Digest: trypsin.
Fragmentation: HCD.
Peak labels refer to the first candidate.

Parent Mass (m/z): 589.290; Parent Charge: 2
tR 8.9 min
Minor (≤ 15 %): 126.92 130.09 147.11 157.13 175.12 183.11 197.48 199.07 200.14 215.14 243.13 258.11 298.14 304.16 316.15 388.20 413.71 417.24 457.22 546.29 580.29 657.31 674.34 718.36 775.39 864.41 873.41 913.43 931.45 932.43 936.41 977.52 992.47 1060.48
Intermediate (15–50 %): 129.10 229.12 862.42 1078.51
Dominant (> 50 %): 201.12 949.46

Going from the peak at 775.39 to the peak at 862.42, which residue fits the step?
Gap 87.03: serine (S), residue mass 87.03.

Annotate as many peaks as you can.
949.46 is y8; 201.12 is a2; 229.12 is b2; 862.42 is y7; 1078.51 is y9; 775.39 is y6; 674.34 is y5; 175.12 is y1; 546.29 is y4; 417.24 is y3; 580.29 is parent-H2O++; 931.45 is y8-H2O; 1060.48 is y9-H2O; 316.15 is b3; 304.16 is y2; 258.11 is int QE; 215.14 is int EL-CO; 657.31 is y5-NH3; 932.43 is y8-NH3; 298.14 is b3-H2O; 388.20 is y6++; 243.13 is int EL

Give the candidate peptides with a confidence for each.
1. VESSTQELER 0.99